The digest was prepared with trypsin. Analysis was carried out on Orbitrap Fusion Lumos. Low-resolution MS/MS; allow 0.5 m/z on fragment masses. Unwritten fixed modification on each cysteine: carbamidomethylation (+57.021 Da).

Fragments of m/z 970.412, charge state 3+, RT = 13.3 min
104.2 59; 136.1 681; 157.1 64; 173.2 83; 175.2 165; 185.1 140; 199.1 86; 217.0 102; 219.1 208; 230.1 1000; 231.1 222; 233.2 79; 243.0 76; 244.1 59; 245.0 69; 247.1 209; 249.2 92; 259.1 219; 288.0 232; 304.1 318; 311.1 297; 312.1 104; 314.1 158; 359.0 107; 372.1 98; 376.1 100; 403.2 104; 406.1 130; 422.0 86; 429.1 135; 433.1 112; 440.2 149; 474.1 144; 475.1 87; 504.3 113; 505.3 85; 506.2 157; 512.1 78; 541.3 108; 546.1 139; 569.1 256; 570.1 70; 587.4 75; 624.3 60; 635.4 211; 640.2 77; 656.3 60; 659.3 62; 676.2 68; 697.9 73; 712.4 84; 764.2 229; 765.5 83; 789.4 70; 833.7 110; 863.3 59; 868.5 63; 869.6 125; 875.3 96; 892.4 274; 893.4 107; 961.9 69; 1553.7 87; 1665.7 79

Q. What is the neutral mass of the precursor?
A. The neutral mass is 2908.214 Da, from (m/z − 1.00728) × 3.

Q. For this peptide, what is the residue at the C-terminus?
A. Residue: arginine (R).

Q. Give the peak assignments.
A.
* 104.2 = immonium M
* 136.1 = immonium Y
* 157.1 = y1-H2O
* 175.2 = y1
* 217.0 = y3++
* 304.1 = y2
* 311.1 = b2
* 422.0 = b3-H2O
* 433.1 = y3
* 440.2 = b3
* 504.3 = y4
* 541.3 = a4
* 569.1 = b4
* 570.1 = b4 13C
* 587.4 = b10++
* 635.4 = y5
* 712.4 = y12++
* 764.2 = y6
* 833.7 = y14++
* 875.3 = y7-NH3
* 892.4 = y7
* 893.4 = y7 13C
* 961.9 = y17++
* 1665.7 = y14

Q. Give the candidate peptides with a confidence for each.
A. YM(+15.99)EEMADTADAIEMATLDKEMAEER
Chance of being right: 0.99

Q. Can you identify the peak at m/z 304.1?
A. What appears at m/z 304.1 is y2, namely the last 2 residues (ER), charge 1+.

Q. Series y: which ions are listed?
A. y1, y2, y3, y4, y5, y6, y7, y12, y14 and y17.